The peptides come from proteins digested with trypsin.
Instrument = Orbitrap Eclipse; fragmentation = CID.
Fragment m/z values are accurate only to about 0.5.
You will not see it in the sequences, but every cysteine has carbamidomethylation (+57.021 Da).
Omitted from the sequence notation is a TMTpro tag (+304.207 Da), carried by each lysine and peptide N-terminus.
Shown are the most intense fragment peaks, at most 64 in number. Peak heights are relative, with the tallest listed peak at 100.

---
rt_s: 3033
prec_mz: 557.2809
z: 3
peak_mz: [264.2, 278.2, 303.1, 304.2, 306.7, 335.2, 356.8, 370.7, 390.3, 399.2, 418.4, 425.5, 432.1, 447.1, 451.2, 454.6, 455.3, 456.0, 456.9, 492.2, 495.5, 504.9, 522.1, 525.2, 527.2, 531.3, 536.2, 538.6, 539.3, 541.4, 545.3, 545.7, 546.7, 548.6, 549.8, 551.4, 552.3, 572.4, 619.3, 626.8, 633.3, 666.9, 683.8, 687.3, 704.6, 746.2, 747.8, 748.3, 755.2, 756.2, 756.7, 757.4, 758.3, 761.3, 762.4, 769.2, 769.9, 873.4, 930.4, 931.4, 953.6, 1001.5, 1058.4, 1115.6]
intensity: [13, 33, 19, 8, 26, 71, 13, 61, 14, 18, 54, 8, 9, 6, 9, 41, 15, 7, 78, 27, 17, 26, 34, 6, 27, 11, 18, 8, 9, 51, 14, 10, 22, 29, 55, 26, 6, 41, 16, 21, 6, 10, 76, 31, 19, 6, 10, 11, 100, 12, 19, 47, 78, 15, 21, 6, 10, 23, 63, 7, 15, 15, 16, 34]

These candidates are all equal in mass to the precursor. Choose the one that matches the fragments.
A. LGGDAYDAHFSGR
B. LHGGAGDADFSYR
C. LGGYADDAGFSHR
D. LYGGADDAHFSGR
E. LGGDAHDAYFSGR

LHGGAGDADFSYR, choice B.

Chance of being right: 0.99
Interpreted peaks: b2++ 278.2; b3++ 306.7; b4++ 335.2; b5++ or y6-H2O++ 370.7; a1 or b6-H2O++ 390.3; b6++ 399.2; b1 or y12+++ 418.4; b7++ 456.9; b8++ or y9-H2O++ 492.2; b9++ 549.8; p-H2O+++ 551.4; y4 572.4; y12++ 626.8; b11++ 666.9; y5 687.3; b12++ 748.3; y6 758.3; y7 873.4; y8 930.4; y8 M+1 931.4; y9 1001.5; y10 1058.4; y11 1115.6